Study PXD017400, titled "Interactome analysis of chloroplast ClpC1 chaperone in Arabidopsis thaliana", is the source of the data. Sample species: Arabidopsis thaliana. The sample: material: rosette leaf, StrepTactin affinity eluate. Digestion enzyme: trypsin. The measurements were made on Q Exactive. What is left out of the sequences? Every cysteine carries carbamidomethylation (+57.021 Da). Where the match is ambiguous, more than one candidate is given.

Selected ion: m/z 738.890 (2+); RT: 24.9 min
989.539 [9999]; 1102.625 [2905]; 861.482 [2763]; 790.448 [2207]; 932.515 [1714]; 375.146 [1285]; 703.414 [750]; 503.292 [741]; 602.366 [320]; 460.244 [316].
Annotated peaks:
b(4) 375.146
y(5) 503.292
y(6) 602.366
y(7) 703.414
y(8) 790.448
y(9) 861.482
y(10) 932.515
y(11) 989.539
y(12) 1102.625
Ranked matches:
1. STGEIGAASTVSAIGR (confidence 65%)
2. STGEIGAASTVSALGR (confidence 35%)
Mass alone cannot separate the I and L versions.
Precursor neutral mass: 1475.765 Da